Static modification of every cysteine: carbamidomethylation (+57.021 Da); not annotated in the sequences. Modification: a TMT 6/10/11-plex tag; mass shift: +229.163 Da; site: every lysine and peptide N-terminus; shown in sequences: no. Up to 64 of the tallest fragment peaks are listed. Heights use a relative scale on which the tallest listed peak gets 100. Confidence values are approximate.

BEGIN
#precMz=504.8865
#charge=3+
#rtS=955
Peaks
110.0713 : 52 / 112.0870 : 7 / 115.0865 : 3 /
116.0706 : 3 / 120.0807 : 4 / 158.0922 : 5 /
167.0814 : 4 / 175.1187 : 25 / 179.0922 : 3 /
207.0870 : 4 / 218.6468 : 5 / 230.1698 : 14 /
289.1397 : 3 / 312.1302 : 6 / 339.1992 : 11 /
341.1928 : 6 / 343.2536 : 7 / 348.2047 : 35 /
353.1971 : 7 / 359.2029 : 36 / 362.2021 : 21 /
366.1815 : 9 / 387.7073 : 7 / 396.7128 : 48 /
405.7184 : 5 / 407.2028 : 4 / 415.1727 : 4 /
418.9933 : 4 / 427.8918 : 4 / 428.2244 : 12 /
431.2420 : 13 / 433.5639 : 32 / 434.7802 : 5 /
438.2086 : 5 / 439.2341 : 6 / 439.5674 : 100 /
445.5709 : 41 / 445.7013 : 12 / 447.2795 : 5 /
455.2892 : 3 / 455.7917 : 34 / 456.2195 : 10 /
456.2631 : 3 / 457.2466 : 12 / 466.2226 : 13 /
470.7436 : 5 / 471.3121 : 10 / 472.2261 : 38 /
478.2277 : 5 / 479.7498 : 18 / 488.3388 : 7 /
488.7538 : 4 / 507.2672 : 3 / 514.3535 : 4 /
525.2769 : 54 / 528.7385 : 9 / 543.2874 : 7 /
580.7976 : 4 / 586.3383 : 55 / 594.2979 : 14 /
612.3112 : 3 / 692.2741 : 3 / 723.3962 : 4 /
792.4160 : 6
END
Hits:
1. LQDHS[+79.9663]PS[+79.9663]PSR	0.99
PTMs: phosphorylation on S5 and phosphorylation on S7 | Monoisotopic mass: 1511.6374 Da | Error: +0.2 ppm | Cleavages seen: 7 of 9 | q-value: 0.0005 | Protein's organism: Danio rerio | Neutral mass: 1511.638 Da
Matched peaks: y1 = 175.1187, y3 = 359.2029, y5^2 = 312.1302, b1 = 343.2536, b2 = 471.3121, b3 = 586.3383, b4 = 723.3962, b4^2 = 362.2021, b5^2 = 445.7013, y1-17 = 158.0922, y3-18 = 341.1928, y4-98 = 428.2244, y5-98 = 525.2769, y6-98 = 692.2741, y7-98^2 = 415.1727, b4-18^2 = 353.1971, b5-98 = 792.4160, b5-98^2 = 396.7128, b7-98^2 = 528.7385, p-98^3 = 472.2261, Imm-H = 110.0713, Imm-R-17 = 112.0870, intact tag = 230.1698

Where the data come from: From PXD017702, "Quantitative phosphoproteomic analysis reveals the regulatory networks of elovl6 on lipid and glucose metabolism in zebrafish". The sample was sourced from Danio rerio. Sample details: material: liver; extract: IMAC phosphopeptide enrichment; tmt mix: wild type and elovl6 knockout livers. Peptides were generated by digestion with trypsin. Mass spectrometer Q Exactive Plus, fragmentation HCD.